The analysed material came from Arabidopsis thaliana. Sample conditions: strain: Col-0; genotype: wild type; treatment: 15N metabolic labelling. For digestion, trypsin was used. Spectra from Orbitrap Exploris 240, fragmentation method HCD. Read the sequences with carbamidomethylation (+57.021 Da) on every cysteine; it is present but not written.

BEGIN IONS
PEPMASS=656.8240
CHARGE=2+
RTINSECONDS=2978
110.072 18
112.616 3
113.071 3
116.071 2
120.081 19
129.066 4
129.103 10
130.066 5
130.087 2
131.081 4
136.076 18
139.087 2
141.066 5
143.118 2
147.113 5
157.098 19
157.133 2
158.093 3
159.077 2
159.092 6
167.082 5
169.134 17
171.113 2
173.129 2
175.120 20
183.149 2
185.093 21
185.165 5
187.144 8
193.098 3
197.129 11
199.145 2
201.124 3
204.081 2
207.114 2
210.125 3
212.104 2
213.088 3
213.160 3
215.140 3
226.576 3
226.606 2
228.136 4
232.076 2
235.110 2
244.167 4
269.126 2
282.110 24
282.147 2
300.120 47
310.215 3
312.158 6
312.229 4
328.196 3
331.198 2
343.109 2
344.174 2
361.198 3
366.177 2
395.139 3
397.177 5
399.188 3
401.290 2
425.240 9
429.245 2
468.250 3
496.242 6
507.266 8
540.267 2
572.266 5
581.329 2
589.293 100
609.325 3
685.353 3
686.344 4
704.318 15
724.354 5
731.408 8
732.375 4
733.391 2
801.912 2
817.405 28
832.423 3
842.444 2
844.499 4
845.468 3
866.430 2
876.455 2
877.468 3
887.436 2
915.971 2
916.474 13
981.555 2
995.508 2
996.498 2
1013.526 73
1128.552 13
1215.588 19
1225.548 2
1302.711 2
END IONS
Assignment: PSDPVLDPMWR (0.99)
Modifications: none
Share of listed intensity explained: 69%
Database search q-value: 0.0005
Protein: Photosystem II CP47 reaction center protein (psbB, P56777)
Peptide ends: one end was not made by the enzyme
Order taken from the database: P8-M9
Ions assigned: y1 at 175.120, y2 at 361.198, y4 at 589.293, y5 at 704.318, y6 at 817.405, y7 at 916.474, y8 at 1013.526, y8(2+) at 507.266, y9 at 1128.552, y10 at 1215.588, b2 at 185.093, b3 at 300.120, b4 at 397.177, b5 at 496.242, b6 at 609.325, b7 at 724.354, y1-17 at 158.093, y2-17 at 344.174, y4-17 at 572.266, y8-18 at 995.508, y8-17 at 996.498, b2-18 at 167.082, b3-18 at 282.110, a2 at 157.098, a5 at 468.250, a6 at 581.329, internal PV-28 at 169.134, internal VL-28 at 185.165, internal PV at 197.129, internal DP at 213.088, internal VL at 213.160, internal PVL at 310.215, internal DPV at 312.158, internal SDPV at 399.188, internal DPVL at 425.240, W immonium at 159.092